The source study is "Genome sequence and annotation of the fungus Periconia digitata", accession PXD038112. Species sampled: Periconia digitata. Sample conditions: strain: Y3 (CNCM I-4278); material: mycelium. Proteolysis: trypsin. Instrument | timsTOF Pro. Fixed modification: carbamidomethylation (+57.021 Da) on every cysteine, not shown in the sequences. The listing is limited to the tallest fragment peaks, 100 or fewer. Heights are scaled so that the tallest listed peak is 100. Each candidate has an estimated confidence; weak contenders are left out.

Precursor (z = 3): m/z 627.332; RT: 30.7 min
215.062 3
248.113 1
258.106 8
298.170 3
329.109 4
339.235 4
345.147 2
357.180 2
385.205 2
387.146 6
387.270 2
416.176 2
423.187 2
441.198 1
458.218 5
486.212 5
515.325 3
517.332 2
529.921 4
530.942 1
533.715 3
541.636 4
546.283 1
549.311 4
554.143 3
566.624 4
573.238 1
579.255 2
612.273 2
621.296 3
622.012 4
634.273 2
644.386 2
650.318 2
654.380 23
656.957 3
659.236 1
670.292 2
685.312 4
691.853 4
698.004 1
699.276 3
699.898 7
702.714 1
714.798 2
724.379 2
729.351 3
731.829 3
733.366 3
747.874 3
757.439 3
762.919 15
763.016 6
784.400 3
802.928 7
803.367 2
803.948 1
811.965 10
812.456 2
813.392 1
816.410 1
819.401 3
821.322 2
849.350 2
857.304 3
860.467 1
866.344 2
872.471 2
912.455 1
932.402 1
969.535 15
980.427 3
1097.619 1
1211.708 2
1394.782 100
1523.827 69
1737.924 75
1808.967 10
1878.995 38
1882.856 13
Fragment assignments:
258.106,b3
339.235,int. PLK
357.180,b4
387.270,y3
458.218,a5
486.212,b5
515.325,y4
541.636,y14^3+
549.311,y9^2+
573.238,b6
654.380,y11^2+
670.292,b7
757.439,y6
811.965,y14^2+
860.467,y15-H2O^2+
872.471,y7
969.535,y8
1097.619,y9
1394.782,y12
1523.827,y13
1737.924,y15
1808.967,y16
Assignment: AADVESPLKPDELQVLR, very strong
Formula: C82H138N22O28; Bond coverage: 13 of 16; Protein: Mitochondrial fission 1 protein (PDIGIT_LOCUS7173, A0A9W4UEA2); Protein positions: 8-24; Cleavage: one end was not made by the enzyme